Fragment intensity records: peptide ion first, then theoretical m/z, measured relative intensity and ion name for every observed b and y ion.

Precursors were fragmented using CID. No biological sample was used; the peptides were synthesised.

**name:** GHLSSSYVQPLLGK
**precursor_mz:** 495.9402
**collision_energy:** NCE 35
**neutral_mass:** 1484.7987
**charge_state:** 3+
# Product m/z,Int.,Ion
147.113,3,y1
159.113,3,y3²⁺
195.088,5,b2
204.134,79,y2
264.181,96,y5²⁺
285.138,15,b6²⁺
308.172,3,b3
317.218,44,y3
328.211,141,y6²⁺
366.669,102,b7²⁺
377.745,351,y7²⁺
395.204,4,b4
416.203,999,b8²⁺
430.302,34,y4
459.276,78,y8²⁺
480.233,876,b9²⁺
482.236,22,b5
527.355,959,y5
528.759,188,b10²⁺
569.268,84,b6
585.301,64,b11²⁺
641.843,213,b12²⁺
646.366,12,y12²⁺
655.414,661,y6
670.354,44,b13²⁺
732.331,424,b7
754.482,118,y7
831.400,130,b8
917.545,15,y8
959.458,66,b9

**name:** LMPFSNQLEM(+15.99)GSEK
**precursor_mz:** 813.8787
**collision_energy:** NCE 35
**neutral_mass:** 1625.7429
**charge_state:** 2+
# Product m/z,Int.,Ion
245.132,5,b2
276.155,2,y2
342.185,1,b3
363.187,2,y3
405.189,1,y7²⁺
420.209,8,y4
469.218,1,y8²⁺
489.253,3,b4
526.240,1,y9²⁺
567.244,16,y5
569.756,2,y10²⁺
576.285,4,b5
643.290,4,y11²⁺
691.816,999,y12²⁺
696.287,20,y6
757.337,23,y13²⁺
818.387,1,b7
931.471,6,b8
937.430,10,y8
1051.472,18,y9
1060.513,6,b9
1138.505,33,y10
1207.549,6,b10
1264.570,2,b11
1285.573,6,y11
1351.602,2,b12
1382.626,35,y12
1480.645,3,b13

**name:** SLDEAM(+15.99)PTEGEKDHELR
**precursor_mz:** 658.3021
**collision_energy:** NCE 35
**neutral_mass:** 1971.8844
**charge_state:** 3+
# Product m/z,Int.,Ion
201.123,30,b2
209.126,1,y3²⁺
277.656,5,y4²⁺
288.203,32,y2
316.150,46,b3
335.169,1,y5²⁺
399.217,13,y6²⁺
417.246,8,y3
445.193,18,b4
492.249,24,y8²⁺
516.230,15,b5
554.305,42,y4
556.770,9,y9²⁺
607.294,13,y10²⁺
669.331,9,y5
710.301,3,b13²⁺
729.338,180,y12²⁺
760.318,2,b7
764.857,233,y13²⁺
778.830,2,b14²⁺
797.426,27,y6
829.378,168,y14²⁺
843.352,15,b15²⁺
861.366,1,b8
886.891,999,y15²⁺
899.894,3,b16²⁺
926.469,3,y7
943.433,3,y16²⁺
983.490,11,y8
990.408,4,b9
1047.430,1,b10
1112.533,2,y9
1176.473,1,b11
1213.581,1,y10
1304.568,1,b12
1310.634,3,y11
1419.594,1,b13

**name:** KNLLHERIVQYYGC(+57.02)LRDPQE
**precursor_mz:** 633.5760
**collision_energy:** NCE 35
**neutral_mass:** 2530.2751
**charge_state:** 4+
# Product m/z,Int.,Ion
235.160,12,b4²⁺
243.145,17,b2
245.810,9,b6³⁺
276.119,23,y2
297.843,3,b7³⁺
356.229,124,b3
368.211,4,b6²⁺
368.561,4,b9³⁺
373.172,250,y3
379.196,40,y6²⁺
446.262,11,b7²⁺
459.211,77,y7²⁺
465.602,172,b11³⁺
469.313,27,b4
487.722,102,y8²⁺
488.199,207,y4
519.956,410,b12³⁺
538.963,508,b13³⁺
569.253,426,y9²⁺
592.307,391,b14³⁺
599.630,136,y14³⁺
606.372,56,b5
616.367,347,b10²⁺
642.644,11,y15³⁺
644.300,208,y5
650.785,43,y10²⁺
682.035,999,b16³⁺
697.899,943,b11²⁺
714.814,44,y11²⁺
726.025,25,y17³⁺
735.415,37,b6
752.728,440,b18³⁺
757.384,247,y6
763.720,391,y18³⁺
764.348,191,y12²⁺
779.430,568,b12²⁺
801.734,598,y19³⁺
807.941,234,b13²⁺
887.956,367,b14²⁺
891.516,14,b7
898.941,14,y14²⁺
917.415,55,y7
944.499,22,b15²⁺
963.462,3,y15²⁺
974.436,185,y8
1004.600,9,b8
1022.549,39,b16²⁺
1031.992,1,y16²⁺
1080.063,10,b17²⁺
1103.668,1,b9
1128.589,13,b18²⁺
1137.499,16,y9
1145.076,4,y18²⁺
1231.727,1,b10
1300.563,1,y10

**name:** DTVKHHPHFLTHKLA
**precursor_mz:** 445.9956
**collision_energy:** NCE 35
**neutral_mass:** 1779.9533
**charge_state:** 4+
# Product m/z,Int.,Ion
156.769,34,y4³⁺
166.121,11,y3²⁺
190.452,10,y5³⁺
203.139,35,y2
217.082,44,b2
228.146,22,y6³⁺
234.650,46,y4²⁺
240.126,11,b6³⁺
272.477,7,b7³⁺
277.169,3,y7³⁺
285.174,87,y5²⁺
291.156,12,b5²⁺
316.150,26,b3
318.163,30,b8³⁺
322.855,9,y8³⁺
331.234,92,y3
341.716,59,y6²⁺
355.206,999,y9³⁺
359.685,193,b6²⁺
367.186,70,b9³⁺
400.893,400,y10³⁺
404.881,95,b10³⁺
408.212,123,b7²⁺
415.250,255,y7²⁺
438.563,66,b11³⁺
468.293,211,y4
476.741,263,b8²⁺
483.780,139,y8²⁺
484.249,38,b12³⁺
489.277,204,y12³⁺
522.300,476,y13³⁺
532.306,606,y9²⁺
550.275,472,b9²⁺
555.983,100,y14³⁺
564.642,760,b14³⁺
569.341,230,y5
581.304,40,b5
600.835,25,y10²⁺
606.817,184,b10²⁺
657.341,58,b11²⁺
669.365,104,y11²⁺
682.425,41,y6
718.363,224,b6
725.871,21,b12²⁺
733.412,10,y12²⁺
782.947,4,y13²⁺
829.493,27,y7
833.470,6,y14²⁺
966.552,5,y8
1063.605,5,y9

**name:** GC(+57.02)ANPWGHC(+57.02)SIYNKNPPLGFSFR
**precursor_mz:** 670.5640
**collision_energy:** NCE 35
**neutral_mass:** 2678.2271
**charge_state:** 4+
# Product m/z,Int.,Ion
205.113,8,y3²⁺
218.059,87,b2
278.648,29,y4²⁺
289.096,64,b3
307.158,4,y5²⁺
322.187,8,y2
388.217,12,y10³⁺
403.139,99,b4
409.219,77,y3
412.227,80,y7²⁺
426.231,29,y11³⁺
440.680,21,b8²⁺
460.753,657,y8²⁺
480.586,46,y12³⁺
500.192,40,b5
517.775,95,y9²⁺
518.281,95,y13³⁺
520.695,31,b9²⁺
547.291,63,y14³⁺
549.238,67,b14³⁺
556.288,158,y4
564.211,128,b10²⁺
587.252,71,b15³⁺
613.309,541,y5
619.603,72,b16³⁺
620.753,505,b11²⁺
638.844,312,y11²⁺
646.321,246,y16³⁺
651.954,999,b17³⁺
665.328,50,y17³⁺
686.271,75,b6
689.649,115,b18³⁺
708.656,51,b19³⁺
720.375,588,y12²⁺
726.393,160,y6
727.355,134,y18³⁺
776.917,196,y13²⁺
786.690,56,b21³⁺
820.433,143,y14²⁺
823.354,646,b14²⁺
823.446,646,y7
835.712,43,b22³⁺
874.742,28,y22³⁺
880.352,509,b8
880.375,509,b15²⁺
920.499,120,y8
928.901,28,b16²⁺
977.428,3,b17²⁺
997.489,27,y17²⁺
1033.970,35,b18²⁺
1034.542,55,y9
1040.383,10,b9
1062.481,59,b19²⁺
1090.528,6,y18²⁺
1127.415,8,b10
1136.015,7,b20²⁺
1139.055,11,y19²⁺
1162.637,2,y10
1179.531,7,b21²⁺
1240.499,10,b11
1403.562,6,b12

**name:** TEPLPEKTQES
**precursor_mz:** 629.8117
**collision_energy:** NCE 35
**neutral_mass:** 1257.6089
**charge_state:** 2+
# Product m/z,Int.,Ion
231.098,51,b2
235.092,7,y2
328.150,17,b3
361.172,1,y6²⁺
363.151,3,y3
398.216,1,b7²⁺
409.698,77,y7²⁺
441.234,104,b4
448.740,2,b8²⁺
464.199,6,y4
466.240,4,y8²⁺
512.769,1,b9²⁺
514.767,999,y9²⁺
538.287,3,b5
577.290,119,b10²⁺
579.288,6,y10²⁺
592.294,11,y5
667.330,9,b6
721.336,5,y6
795.425,7,b7
818.389,457,y7
896.472,7,b8
931.473,10,y8
1024.531,40,b9
1028.526,166,y9
1153.573,1,b10
1157.568,1,y10

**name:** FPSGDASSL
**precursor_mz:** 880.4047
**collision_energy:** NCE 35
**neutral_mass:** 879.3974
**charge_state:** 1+
# Product m/z,Int.,Ion
245.128,3,b2
306.166,36,y3
332.160,93,b3
377.203,15,y4
389.182,91,b4
492.230,16,y5
504.209,998,b5
549.251,148,y6
575.246,922,b6
636.284,139,y7
662.278,728,b7
733.336,999,y8
749.310,574,b8

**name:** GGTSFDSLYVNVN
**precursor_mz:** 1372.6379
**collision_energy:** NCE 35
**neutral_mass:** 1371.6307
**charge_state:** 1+
# Product m/z,Int.,Ion
445.241,18,y4
450.198,7,b5
565.225,43,b6
608.304,34,y5
652.257,8,b7
721.388,15,y6
765.341,68,b8
808.420,23,y7
923.447,14,y8
928.405,175,b9
1027.473,459,b10
1070.515,23,y9
1141.516,148,b11
1157.547,6,y10
1240.584,999,b12
1258.595,7,y11
1315.616,5,y12

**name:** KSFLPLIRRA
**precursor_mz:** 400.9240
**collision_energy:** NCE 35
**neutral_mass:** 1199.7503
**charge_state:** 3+
# Product m/z,Int.,Ion
123.582,88,y2²⁺
182.105,25,b3²⁺
201.632,215,y3²⁺
216.134,665,b2
238.647,37,b4²⁺
246.156,469,y2
258.174,323,y4²⁺
314.716,184,y5²⁺
343.715,363,b6²⁺
400.257,2,b7²⁺
476.287,620,b4
478.308,236,b8²⁺
556.359,999,b9²⁺
573.340,771,b5
628.425,51,y5
686.424,166,b6
725.478,385,y6
838.562,28,y7
955.609,6,b8
985.631,2,y8

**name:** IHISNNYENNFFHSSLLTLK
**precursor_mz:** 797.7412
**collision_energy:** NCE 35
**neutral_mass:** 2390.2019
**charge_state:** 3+
# Product m/z,Int.,Ion
226.137,1,b4²⁺
251.150,83,b2
260.197,5,y2
283.158,3,b5²⁺
294.210,3,y5²⁺
340.180,4,b6²⁺
361.245,12,y3
364.234,84,b3
381.242,5,y7²⁺
449.771,12,y8²⁺
451.266,10,b4
474.329,11,y4
523.306,13,y9²⁺
543.254,11,b9²⁺
565.309,8,b5
587.413,19,y5
596.840,4,y10²⁺
600.276,24,b10²⁺
653.861,28,y11²⁺
673.810,46,b11²⁺
674.445,46,y6
710.883,44,y12²⁺
747.344,9,b12²⁺
761.477,79,y7
775.404,61,y13²⁺
815.873,11,b13²⁺
842.416,20,b7
856.936,19,y14²⁺
859.390,13,b14²⁺
898.536,56,y8
913.957,18,y15²⁺
959.448,20,b16²⁺
970.979,74,y16²⁺
971.458,74,b8
1014.495,427,y17²⁺
1045.604,62,y9
1066.513,23,b18²⁺
1071.037,999,y18²⁺
1085.501,18,b9
1123.055,22,b19²⁺
1139.566,7,y19²⁺
1192.672,13,y10
1199.544,14,b10
1306.715,12,y11
1346.612,7,b11
1420.758,18,y12
1493.681,8,b12
1549.801,13,y13
1712.864,1,y14
1717.772,1,b14

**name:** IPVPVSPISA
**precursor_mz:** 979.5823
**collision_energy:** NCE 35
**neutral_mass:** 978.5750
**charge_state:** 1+
# Product m/z,Int.,Ion
290.171,1,y3
310.213,22,b3
387.224,203,y4
407.265,15,b4
474.256,147,y5
506.334,76,b5
573.324,4,y6
593.366,175,b6
670.377,999,y7
690.419,38,b7
769.445,83,y8
803.503,202,b8
866.498,76,y9
890.535,89,b9

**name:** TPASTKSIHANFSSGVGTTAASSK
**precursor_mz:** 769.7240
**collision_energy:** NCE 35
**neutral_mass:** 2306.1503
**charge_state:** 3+
# Product m/z,Int.,Ion
232.129,5,y5²⁺
234.145,38,y2
270.145,56,b3
282.653,4,y6²⁺
321.177,116,y3
333.177,27,y7²⁺
337.179,37,b7²⁺
357.177,83,b4
392.214,67,y4
411.222,37,y9²⁺
458.225,74,b5
462.251,112,b9²⁺
463.251,83,y5
483.249,20,y11²⁺
497.769,161,b10²⁺
554.791,252,b11²⁺
564.299,192,y6
586.320,100,b6
600.299,52,y13²⁺
628.325,524,b12²⁺
657.320,65,y14²⁺
665.346,191,y7
671.841,477,b13²⁺
692.839,103,y15²⁺
715.357,337,b14²⁺
722.368,999,y8
743.868,416,b15²⁺
761.368,416,y16²⁺
786.436,72,b8
793.402,387,b16²⁺
817.910,63,y17²⁺
821.436,322,y9
821.913,322,b17²⁺
861.426,231,y18²⁺
872.437,93,b18²⁺
878.458,584,y10
922.961,82,b19²⁺
923.495,177,b9
925.474,164,y19²⁺
965.490,639,y11
975.998,163,y20²⁺
993.998,129,b21²⁺
994.532,119,b10
1019.514,582,y21²⁺
1037.514,128,b22²⁺
1052.522,788,y12
1055.032,455,y22²⁺
1103.559,27,y23²⁺
1108.575,21,b11
1199.590,253,y13
1255.643,27,b12
1313.633,212,y14
1342.675,14,b13
1384.670,95,y15
1521.729,17,y16

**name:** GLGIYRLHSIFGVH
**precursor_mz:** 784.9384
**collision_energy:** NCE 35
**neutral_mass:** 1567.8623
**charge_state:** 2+
# Product m/z,Int.,Ion
228.134,4,b3
255.145,27,y2
312.167,82,y3
341.218,6,b4
387.237,18,b7²⁺
455.251,5,y8²⁺
455.767,21,b8²⁺
459.235,255,y4
499.283,107,b9²⁺
504.282,20,b5
533.301,30,y9²⁺
555.825,48,b10²⁺
572.319,91,y5
614.833,73,y10²⁺
629.359,81,b11²⁺
657.870,822,b12²⁺
659.351,293,y6
660.383,145,b6
671.375,35,y11²⁺
699.886,148,y12²⁺
707.404,801,b13²⁺
756.428,180,y13²⁺
773.467,84,b7
796.410,69,y7
909.494,56,y8
910.526,452,b8
997.558,108,b9
1065.595,40,y9
1110.642,401,b10
1228.659,63,y10
1257.710,241,b11
1314.732,104,b12
1341.743,9,y11
1398.764,7,y12
1413.800,999,b13